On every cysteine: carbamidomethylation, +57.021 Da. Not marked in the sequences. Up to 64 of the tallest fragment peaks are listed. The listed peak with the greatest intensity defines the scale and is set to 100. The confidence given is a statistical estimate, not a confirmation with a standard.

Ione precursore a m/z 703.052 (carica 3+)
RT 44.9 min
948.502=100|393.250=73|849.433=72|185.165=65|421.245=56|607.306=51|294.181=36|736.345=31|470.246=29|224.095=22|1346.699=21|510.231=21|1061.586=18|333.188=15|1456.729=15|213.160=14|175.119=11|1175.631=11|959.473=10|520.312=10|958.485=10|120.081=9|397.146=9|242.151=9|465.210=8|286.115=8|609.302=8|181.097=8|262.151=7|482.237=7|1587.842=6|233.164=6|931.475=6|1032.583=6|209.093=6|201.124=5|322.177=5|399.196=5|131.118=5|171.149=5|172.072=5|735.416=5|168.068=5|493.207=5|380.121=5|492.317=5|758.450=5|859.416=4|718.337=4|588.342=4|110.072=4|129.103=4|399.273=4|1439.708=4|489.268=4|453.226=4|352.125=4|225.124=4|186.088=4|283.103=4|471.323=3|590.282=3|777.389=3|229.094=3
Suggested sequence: (pyro)-QPLVVLQGNNIVLEHHASR, confident
Modifications: cyclisation to pyroglutamate on the N-terminus; Formula: C93H151N29O27; Share of listed intensity explained: 79%; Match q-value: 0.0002; Protein: Basement membrane-specific heparan sulfate proteoglycan core protein (Hspg2, Q05793); Protein's organism: Mus musculus; Observed mass: 2106.134 Da
What each peak is:
110.072,immonium H
172.072,internal GN
175.119,y1
181.097,a2
185.165,internal LV-CO
186.088,internal QG
209.093,b2
213.160,internal LV
229.094,internal NN
242.151,internal LQ
262.151,y2
286.115,internal GNN
294.181,a3
322.177,b3
333.188,y3
393.250,a4
399.196,internal GNNI
421.245,b4
453.226,y4-NH3
470.246,y4
492.317,a5
520.312,b5
590.282,y5-NH3
607.306,y5
718.337,y6-H2O
736.345,y6
849.433,y7
931.475,y8-NH3
948.502,y8
1061.586,y9
1175.631,y10
1346.699,y12
1456.729,y13-H2O
1587.842,y14

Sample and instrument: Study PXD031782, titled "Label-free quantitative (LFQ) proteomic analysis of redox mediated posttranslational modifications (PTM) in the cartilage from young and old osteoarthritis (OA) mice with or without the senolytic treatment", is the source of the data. The biological source of the sample is Mus musculus. Recorded for this sample: strain: C57BL/6; material: knee joint cartilage; health: osteoarthritis (anterior cruciate ligament transection). Digested with trypsin. The experiment used Q Exactive HF as its mass spectrometer.